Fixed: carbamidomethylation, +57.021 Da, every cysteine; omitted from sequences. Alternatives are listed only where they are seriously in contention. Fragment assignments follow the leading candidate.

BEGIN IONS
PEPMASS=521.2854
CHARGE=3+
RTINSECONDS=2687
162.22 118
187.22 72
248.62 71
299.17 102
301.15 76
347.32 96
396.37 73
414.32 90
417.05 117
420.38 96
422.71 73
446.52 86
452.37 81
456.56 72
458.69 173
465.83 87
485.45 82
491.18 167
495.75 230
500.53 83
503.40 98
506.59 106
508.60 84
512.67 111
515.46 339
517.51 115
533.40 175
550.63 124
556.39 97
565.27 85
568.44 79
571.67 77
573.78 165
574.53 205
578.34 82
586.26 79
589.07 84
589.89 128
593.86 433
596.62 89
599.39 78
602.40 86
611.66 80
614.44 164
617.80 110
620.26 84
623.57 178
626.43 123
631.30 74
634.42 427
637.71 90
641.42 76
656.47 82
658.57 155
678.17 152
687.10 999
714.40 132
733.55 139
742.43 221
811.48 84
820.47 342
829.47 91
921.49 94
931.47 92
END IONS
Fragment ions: 347.32 -> y3 | 533.40 -> y5 | 634.42 -> y6 | 733.55 -> y7 | 820.47 -> y8 | 602.40 -> y12(2+) | 614.44 -> b6 | 742.43 -> b7 | 829.47 -> b8 | 811.48 -> b8-18 | 599.39 -> b12-18(2+)
Putative peptide: TKEGVVQSVTSVAEK, probability 99%
Modified residues: none | Calculated monoisotopic mass: 1560.8359 Da | Precursor error: -1.0 ppm | Cleavages seen: 7 of 14 | Protein match: Gamma-synuclein (SNCG, A0A6J0ULM1) | Position in protein: 44-58 | Observed mass: 1560.834 Da | Order not fixed by the main ion series: T1-E3, G4-V6, S11-V12, A13-K15

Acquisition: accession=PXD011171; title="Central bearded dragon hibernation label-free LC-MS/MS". Taxonomy: Pogona vitticeps. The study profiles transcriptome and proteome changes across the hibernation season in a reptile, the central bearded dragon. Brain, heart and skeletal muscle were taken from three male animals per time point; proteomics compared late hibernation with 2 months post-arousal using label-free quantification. The digestion used trypsin. Acquisition was done on Orbitrap Fusion Lumos. Fragment tolerance: 0.5 m/z.